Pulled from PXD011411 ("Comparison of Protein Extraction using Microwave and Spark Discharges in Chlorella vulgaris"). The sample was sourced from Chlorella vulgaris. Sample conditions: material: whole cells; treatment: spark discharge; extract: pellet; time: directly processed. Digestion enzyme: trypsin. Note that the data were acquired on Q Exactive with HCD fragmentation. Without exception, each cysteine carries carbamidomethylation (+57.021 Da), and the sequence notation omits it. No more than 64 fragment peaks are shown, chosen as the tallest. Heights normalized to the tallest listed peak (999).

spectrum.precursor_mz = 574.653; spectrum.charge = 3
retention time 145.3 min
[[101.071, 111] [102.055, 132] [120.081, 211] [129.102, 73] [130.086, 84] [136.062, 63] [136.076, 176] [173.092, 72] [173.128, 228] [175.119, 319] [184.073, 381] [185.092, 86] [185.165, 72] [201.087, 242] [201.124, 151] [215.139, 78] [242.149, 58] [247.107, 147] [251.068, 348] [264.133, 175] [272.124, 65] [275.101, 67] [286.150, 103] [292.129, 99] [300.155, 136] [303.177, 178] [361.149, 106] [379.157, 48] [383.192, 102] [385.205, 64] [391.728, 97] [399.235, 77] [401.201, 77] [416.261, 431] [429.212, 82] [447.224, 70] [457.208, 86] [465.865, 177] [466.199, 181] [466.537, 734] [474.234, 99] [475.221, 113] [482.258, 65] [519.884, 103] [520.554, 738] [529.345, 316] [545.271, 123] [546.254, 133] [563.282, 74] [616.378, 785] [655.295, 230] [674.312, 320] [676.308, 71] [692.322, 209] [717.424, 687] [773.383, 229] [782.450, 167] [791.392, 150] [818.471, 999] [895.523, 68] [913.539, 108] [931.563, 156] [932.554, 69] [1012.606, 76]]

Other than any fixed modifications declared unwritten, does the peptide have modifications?
The answer is no.

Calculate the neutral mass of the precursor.
1720.937 Da, which is the difference m/z − 1.00728 multiplied by 3.

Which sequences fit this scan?
QYSIAEVLTTSLLQR, probability 0.99

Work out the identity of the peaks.
mz,ion
101.071,a1
102.055,imm. E
136.076,imm. Y
173.092,AE-28 internal
173.128,SI-28 internal
175.119,y1
201.087,AE internal
201.124,SI internal
215.139,LT internal
242.149,LQ internal
264.133,a2
275.101,b2-17
286.150,y2-17
292.129,b2
300.155,AEV internal
303.177,y2
361.149,b3-18
379.157,b3
399.235,y3-17
401.201,SIAE internal
416.261,y3
474.234,b4-18
475.221,b4-17
529.345,y4
545.271,b5-18
546.254,b5-17
563.282,b5
616.378,y5
674.312,b6-18
692.322,b6
717.424,y6
773.383,b7-18
791.392,b7
818.471,y7
913.539,y8-18
931.563,y8
1012.606,y9-18

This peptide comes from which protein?
Glutathione S-transferase (D9Q98_006991, A0A9D4TJ90), residues 196 to 210.